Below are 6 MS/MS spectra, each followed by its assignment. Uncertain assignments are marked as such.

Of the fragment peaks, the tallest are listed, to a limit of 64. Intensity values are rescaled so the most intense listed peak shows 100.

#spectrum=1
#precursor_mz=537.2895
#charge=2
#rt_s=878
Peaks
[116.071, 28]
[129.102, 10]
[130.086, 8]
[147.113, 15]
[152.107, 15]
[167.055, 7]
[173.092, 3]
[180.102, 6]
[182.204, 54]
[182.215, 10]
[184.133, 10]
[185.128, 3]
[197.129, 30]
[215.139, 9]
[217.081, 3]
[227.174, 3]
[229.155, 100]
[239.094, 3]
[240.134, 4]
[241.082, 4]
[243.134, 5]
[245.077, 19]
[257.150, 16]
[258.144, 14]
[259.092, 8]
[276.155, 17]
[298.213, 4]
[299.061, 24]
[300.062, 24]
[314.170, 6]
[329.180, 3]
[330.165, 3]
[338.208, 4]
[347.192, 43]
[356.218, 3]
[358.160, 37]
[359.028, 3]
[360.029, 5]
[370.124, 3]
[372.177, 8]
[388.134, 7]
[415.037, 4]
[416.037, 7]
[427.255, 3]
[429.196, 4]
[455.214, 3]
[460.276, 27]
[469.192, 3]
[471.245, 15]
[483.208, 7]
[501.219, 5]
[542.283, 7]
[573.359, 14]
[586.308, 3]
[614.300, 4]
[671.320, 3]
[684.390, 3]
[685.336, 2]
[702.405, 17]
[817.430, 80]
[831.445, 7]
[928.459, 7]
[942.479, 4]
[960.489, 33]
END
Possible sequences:
#1 LE[Methyl]DELLAEK, probability 90%
Modifications: methylation on E2
Error: -0.7 ppm
Residues whose order the peaks leave open: none
Peak identities: y1 = 147.113, y2 = 276.155, y3 = 347.192, y4 = 460.276, y5 = 573.359, y6 = 702.405, y7 = 817.430, y8 = 960.489, b2 = 257.150, b3 = 372.177, b4 = 501.219, b5 = 614.300, y1-H2O = 129.102, y1-NH3 = 130.086, y2-H2O = 258.144, y3-H2O = 329.180, y3-NH3 = 330.165, y6-H2O = 684.390, y8-H2O = 942.479, b4-H2O = 483.208, a2 = 229.155, a5 = 586.308, LA internal = 185.128, EL-CO internal = 215.139, DE-CO internal = 217.081, LL internal = 227.174, E[Methyl]D-H2O internal = 241.082, EL internal = 243.134, DE internal = 245.077, E[Methyl]D internal = 259.092, LLA internal = 298.213, LAE internal = 314.170, ELL-H2O internal = 338.208, ELL internal = 356.218, DEL internal = 358.160, E[Methyl]DE-H2O internal = 370.124, E[Methyl]DE internal = 388.134, ELLA internal = 427.255, DELL internal = 471.245

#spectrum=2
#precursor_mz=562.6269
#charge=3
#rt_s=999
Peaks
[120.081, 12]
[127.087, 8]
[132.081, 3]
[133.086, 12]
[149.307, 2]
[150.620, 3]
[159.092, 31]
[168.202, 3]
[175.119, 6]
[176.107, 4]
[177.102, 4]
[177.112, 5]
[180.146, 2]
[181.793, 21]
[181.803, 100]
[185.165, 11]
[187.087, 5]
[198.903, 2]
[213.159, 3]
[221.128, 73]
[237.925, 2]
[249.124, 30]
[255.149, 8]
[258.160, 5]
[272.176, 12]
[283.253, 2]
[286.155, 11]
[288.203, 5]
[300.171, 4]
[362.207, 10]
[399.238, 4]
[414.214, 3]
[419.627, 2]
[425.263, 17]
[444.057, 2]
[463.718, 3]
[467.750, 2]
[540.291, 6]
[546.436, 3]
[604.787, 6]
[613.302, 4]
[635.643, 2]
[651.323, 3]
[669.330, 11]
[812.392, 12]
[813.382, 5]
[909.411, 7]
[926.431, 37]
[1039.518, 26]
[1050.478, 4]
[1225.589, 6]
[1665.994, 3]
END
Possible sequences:
#1 TFLVWINE[Methyl]EDHLR, probability 90%
Modifications: methylation on E8
Error: +0.9 ppm
Residues whose order the peaks leave open: T1-F2
Peak identities: y1 = 175.119, y2 = 288.203, y3 = 425.263, y4 = 540.291, y5 = 669.330, y6 = 812.392, y7 = 926.431, y7++ = 463.718, y8 = 1039.518, y9 = 1225.589, y9++ = 613.302, b2 = 249.124, b3 = 362.207, y5-H2O = 651.323, y7-NH3 = 909.411, y9-NH3++ = 604.787, a2 = 221.128, LV-CO internal = 185.165, LV internal = 213.159, VW-CO internal = 258.160, WI-CO internal = 272.176, VW internal = 286.155, WI internal = 300.171, LVW internal = 399.238, WIN internal = 414.214, immonium F = 120.081, immonium W = 159.092

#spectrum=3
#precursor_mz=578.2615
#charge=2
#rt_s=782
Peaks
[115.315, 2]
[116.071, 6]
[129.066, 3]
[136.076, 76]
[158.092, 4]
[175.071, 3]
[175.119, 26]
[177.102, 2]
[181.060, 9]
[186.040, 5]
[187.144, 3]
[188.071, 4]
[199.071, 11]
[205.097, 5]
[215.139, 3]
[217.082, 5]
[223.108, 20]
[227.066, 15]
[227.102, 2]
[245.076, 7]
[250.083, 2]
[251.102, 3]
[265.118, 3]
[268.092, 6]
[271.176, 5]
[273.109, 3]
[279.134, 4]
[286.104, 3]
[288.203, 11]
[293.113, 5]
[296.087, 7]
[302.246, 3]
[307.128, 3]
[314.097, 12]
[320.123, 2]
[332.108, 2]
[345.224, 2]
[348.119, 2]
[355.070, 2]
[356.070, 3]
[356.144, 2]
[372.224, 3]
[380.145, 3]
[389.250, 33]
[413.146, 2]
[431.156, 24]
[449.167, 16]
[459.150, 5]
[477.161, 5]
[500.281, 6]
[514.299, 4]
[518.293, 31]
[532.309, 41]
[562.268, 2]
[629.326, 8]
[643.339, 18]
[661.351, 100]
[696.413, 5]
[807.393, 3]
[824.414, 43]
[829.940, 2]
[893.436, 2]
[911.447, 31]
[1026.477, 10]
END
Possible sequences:
#1 EDSYEE[Methyl]TIR, probability 45%
#2 EDSYE[Methyl]ETIR, probability 45%
Peak identities, assuming the first: y1 = 175.119, y2 = 288.203, y3 = 389.250, y4 = 532.309, y5 = 661.351, y6 = 824.414, y7 = 911.447, y8 = 1026.477, b2 = 245.076, b3 = 332.108, y1-NH3 = 158.092, y2-NH3 = 271.176, y3-NH3 = 372.224, y4-H2O = 514.299, y5-H2O = 643.339, y6-NH3 = 807.393, y7-H2O = 893.436, b2-H2O = 227.066, b3-H2O = 314.097, b4-H2O = 477.161, a2 = 217.082, TI-CO internal = 187.144, TI internal = 215.139, SY-CO internal = 223.108, SY internal = 251.102, YE-CO internal = 265.118, EE[Methyl] internal = 273.109, YE internal = 293.113, SYE internal = 380.145, immonium Y = 136.076

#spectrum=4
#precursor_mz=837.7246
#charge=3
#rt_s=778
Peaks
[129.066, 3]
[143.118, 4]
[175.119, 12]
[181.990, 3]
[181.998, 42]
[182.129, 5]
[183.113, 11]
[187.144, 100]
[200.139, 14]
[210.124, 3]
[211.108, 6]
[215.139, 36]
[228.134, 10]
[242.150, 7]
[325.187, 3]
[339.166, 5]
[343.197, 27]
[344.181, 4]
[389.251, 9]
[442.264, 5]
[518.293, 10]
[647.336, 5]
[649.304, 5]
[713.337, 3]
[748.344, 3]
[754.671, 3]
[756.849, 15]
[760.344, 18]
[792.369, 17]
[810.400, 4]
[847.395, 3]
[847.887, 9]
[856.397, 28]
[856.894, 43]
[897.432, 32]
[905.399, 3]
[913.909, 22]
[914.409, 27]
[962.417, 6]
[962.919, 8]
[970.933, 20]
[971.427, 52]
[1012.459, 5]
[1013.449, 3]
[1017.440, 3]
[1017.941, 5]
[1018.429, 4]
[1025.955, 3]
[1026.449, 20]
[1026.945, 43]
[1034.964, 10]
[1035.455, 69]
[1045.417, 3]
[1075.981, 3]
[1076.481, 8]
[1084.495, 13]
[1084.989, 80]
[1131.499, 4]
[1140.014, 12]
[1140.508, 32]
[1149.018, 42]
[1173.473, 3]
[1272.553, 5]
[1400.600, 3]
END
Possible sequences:
#1 TLQVQN[Deamidated]DQASQREDSYEETIR, probability 65%
#2 TLQVQNDQ[Deamidated]ASQREDSYEETIR, probability 20%
#3 TLQVQ[Deamidated]NDQASQREDSYEETIR, probability 15%
Peak identities, assuming the first: y1 = 175.119, y3 = 389.251, y4 = 518.293, y5 = 647.336, y6 = 810.400, y7 = 897.432, y8 = 1012.459, y10++ = 649.304, y11++ = 713.337, y12++ = 756.849, y13++ = 792.369, y14++ = 856.397, y15++ = 913.909, y16++ = 971.427, y17++ = 1035.455, y18++ = 1084.989, y19++ = 1149.018, b2 = 215.139, b3 = 343.197, b4 = 442.264, y12-NH3++ = 748.344, y14-H2O++ = 847.395, y14-NH3++ = 847.887, y15-NH3++ = 905.399, y16-H2O++ = 962.417, y16-NH3++ = 962.919, y17-H2O++ = 1026.449, y17-NH3++ = 1026.945, y18-H2O++ = 1075.981, y18-NH3++ = 1076.481, y19-H2O++ = 1140.014, y19-NH3++ = 1140.508, b3-H2O = 325.187, a2 = 187.144, QV-CO internal = 200.139, QV internal = 228.134, LQ internal = 242.150, ETI internal = 344.181, y14++ iso1 = 856.894, y15++ iso1 = 914.409

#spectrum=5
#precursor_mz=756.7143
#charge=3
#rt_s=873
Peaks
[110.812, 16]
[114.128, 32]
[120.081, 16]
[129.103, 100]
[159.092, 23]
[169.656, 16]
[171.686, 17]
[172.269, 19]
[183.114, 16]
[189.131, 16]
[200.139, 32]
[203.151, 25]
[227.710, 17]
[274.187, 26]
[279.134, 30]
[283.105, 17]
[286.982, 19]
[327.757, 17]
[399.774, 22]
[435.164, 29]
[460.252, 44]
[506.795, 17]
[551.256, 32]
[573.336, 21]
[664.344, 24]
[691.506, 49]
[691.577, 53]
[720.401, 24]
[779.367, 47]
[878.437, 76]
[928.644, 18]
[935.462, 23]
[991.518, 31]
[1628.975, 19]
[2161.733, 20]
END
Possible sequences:
#1 LESTLN[Deamidated]YGLERVWTVAC[Carbamidomethyl]QK, probability 20%
#2 AGVEPLETLRQQMHEDRMK, probability 15%
#3 LESTLNYGLERVWTVAC[Carbamidomethyl]Q[Deamidated]K, probability 5%
#4 anything else, probability 60%
Peak identities, assuming the first: y8 = 991.518, y1-H2O = 129.103, immonium W = 159.092

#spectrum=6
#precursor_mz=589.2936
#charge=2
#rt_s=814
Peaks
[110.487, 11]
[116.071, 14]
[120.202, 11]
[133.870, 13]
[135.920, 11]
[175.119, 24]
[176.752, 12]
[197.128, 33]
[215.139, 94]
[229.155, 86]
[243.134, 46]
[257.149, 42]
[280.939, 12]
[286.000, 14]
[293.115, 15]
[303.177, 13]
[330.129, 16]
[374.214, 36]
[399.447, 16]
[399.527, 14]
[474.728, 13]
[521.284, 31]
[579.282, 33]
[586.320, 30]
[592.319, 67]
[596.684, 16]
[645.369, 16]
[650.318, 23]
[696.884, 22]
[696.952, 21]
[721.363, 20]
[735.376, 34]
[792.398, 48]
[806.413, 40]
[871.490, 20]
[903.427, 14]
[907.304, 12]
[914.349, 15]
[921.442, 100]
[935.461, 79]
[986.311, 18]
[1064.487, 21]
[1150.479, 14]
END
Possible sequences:
#1 LE[Methyl]EAEAFAQR, probability 75%
#2 LEE[Methyl]AEAFAQR, probability 5%
#3 LEEAE[Methyl]AFAQR, probability 5%
Peak identities, assuming the first: y1 = 175.119, y2 = 303.177, y3 = 374.214, y4 = 521.284, y5 = 592.319, y6 = 721.363, y7 = 792.398, y8 = 921.442, b2 = 257.149, y8-H2O = 903.427, a2 = 229.155, EAE internal = 330.129

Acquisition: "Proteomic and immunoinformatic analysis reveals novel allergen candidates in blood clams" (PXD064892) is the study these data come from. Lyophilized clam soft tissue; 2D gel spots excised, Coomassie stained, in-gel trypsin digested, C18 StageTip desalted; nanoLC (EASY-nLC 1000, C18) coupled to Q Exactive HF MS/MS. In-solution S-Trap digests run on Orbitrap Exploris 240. Digested with trypsin. The instrument was Orbitrap Exploris 240.